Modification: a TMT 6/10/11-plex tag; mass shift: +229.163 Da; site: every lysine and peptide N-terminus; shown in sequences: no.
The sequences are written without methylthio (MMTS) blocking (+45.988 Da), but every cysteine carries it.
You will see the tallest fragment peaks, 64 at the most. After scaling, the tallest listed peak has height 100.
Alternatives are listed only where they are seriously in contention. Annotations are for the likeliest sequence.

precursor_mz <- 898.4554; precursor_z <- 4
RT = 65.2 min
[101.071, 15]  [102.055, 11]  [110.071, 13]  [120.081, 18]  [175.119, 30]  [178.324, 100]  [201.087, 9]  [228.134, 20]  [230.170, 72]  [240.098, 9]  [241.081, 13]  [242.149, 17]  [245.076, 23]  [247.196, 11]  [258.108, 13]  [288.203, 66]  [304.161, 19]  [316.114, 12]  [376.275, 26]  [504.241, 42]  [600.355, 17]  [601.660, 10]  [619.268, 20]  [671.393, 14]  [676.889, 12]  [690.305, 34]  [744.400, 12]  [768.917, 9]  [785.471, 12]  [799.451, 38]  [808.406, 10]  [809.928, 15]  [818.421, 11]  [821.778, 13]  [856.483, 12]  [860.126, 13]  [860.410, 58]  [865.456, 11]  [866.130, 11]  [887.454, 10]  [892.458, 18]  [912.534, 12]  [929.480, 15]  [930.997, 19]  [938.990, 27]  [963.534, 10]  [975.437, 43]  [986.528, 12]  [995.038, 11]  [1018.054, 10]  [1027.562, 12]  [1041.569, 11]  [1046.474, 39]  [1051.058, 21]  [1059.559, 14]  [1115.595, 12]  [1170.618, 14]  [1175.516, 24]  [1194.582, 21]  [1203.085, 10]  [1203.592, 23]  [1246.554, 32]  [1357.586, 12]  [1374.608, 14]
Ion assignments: y1 +R (175.119), y2 +E (304.161), y4 +AE (504.241), y5 +D (619.268), y6 +A (690.305), y8 +GL (860.410), y9 +D (975.437), y10 +A (1046.474), y11 +E (1175.516), y12 +A (1246.554), y13 +Q (1374.608), b10++ (818.421), b12++ +LQ (938.990), y13-NH3 (1357.586), b6-CH4SO (856.483), b13-H2O++ (986.528), b14-NH3++ (1051.058), internal GLA (242.149), internal ADA (258.108), internal EAD (316.114), Q immonium (101.071), E immonium (102.055), cleaved tag (230.170)
Call: M(ox)VALMQ(deam)EKNDLQLQVQAEADGLADAEER
Confidence: 0.45
Not ruled out: MVALM(ox)QEKN(deam)DLQLQVQAEADGLADAEER 0.20; MVALM(ox)Q(deam)EKNDLQLQVQAEADGLADAEER 0.20
Protein match: Myosin-4 (Myh4, Q5SX39)
Location: 881-908

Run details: Origin (species): Mus musculus. The protease used was trypsin. MS/MS acquired on Orbitrap Fusion Lumos.